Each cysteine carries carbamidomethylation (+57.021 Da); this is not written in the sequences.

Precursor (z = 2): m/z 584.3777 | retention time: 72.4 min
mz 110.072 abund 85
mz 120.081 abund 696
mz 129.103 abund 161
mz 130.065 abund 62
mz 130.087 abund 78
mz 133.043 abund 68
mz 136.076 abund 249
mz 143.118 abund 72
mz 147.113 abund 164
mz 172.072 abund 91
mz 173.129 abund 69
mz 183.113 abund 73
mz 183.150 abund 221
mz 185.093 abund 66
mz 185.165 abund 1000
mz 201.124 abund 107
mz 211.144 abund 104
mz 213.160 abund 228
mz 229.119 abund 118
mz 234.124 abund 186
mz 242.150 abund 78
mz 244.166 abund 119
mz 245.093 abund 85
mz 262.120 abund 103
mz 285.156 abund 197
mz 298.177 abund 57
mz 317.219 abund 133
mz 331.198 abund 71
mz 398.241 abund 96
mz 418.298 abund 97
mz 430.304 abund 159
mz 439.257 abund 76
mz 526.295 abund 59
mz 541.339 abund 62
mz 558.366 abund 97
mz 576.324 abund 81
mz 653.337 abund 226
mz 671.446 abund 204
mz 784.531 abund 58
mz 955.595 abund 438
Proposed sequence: VIGNILQIGIK
ID confidence: 99%
Could also be: none close
Modifications: none
Mass error: +1.8 ppm
Explained intensity: 51%
Species: Homo sapiens
Measured neutral mass: 1166.741 Da
Fragment matches: {"185.165": "a2+", "955.595": "y9+", "213.160": "b2+", "671.446": "y6+", "285.156": "int IGN", "147.113": "y1+", "129.103": "y1-H2O+", "430.304": "y4+", "317.219": "y3+", "558.366": "y5+", "398.241": "int IGNI", "172.072": "int GN", "130.087": "y1-NH3+", "242.150": "int LQ", "541.339": "y5-NH3+", "784.531": "y7+"}

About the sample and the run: The sample was obtained from Homo sapiens. Recorded for this sample: material: liver tissue; method: LC-MS/MS, Q Exactive HF. Fragmentation by HCD.